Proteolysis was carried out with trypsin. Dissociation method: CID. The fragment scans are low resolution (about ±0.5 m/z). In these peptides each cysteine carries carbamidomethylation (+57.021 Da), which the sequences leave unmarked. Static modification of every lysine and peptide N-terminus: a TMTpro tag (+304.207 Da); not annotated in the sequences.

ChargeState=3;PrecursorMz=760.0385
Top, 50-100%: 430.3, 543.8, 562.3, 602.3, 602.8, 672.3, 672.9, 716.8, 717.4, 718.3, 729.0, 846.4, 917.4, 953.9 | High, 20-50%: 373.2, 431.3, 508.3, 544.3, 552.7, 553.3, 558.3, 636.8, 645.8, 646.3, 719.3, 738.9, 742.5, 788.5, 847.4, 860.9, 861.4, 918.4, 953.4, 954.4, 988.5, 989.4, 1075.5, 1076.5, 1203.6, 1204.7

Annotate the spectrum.
373.2: y3 +PTR; 430.3: y4 +G; 558.3: y5 +Q; 718.3: y6 +C; 846.4: y7 +Q; 917.4: y8 +A; 988.5: y9 +A; 1075.5: y10 +S; 562.3: b3 +GAE; 788.5: b5 +PE; 552.7: b9^2+; 1203.6: b10 +V; 602.3: b10^2+; 645.8: b11^2+ +S; 716.8: b13^2+ +AA; 860.9: b15^2+ +QC; 953.9: b17^2+ +QG; 544.3: b3-H2O; 636.8: b11-H2O^2+; 431.3: y4 isotope; 719.3: y6 isotope; 847.4: y7 isotope; 918.4: y8 isotope; 1076.5: y10 isotope; 1204.7: b10 isotope

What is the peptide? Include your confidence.
1. GAEPETGSAVSAAQCQGPTR | 99%

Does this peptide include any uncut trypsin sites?
None present.